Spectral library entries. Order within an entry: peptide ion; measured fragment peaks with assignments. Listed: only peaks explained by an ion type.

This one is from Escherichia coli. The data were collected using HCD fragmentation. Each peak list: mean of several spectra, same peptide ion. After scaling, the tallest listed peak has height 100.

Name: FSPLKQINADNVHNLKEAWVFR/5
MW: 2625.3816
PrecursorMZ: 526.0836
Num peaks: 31
207.113 100 a2
235.107 49 b2
322.187 22 y2
339.239 6 PLK internal
421.256 34 y3
433.903 6 y10(3+)
467.303 9 PLKQ internal
479.266 10 y20(5+)
479.464 11 y20(5+) iso1
479.665 6 y20(5+) iso2
566.964 6 y14(3+)
581.822 10 y9(2+)
607.335 31 y4
650.351 32 y10(2+)
678.372 32 y5
699.885 8 y11(2+)
728.055 11 y18(3+)
756.904 13 y12(2+)
807.414 34 y6
814.419 19 y13(2+)
841.423 12 y14-17(2+)
849.938 17 y14(2+)
898.451 8 y15-17(2+)
906.960 18 y15(2+)
935.509 17 y7
963.501 8 y16(2+)
1019.021 6 y17-17(2+)
1027.528 6 y17(2+)
1048.593 10 y8
1162.636 14 y9
1299.692 6 y10
Confidence: 0.99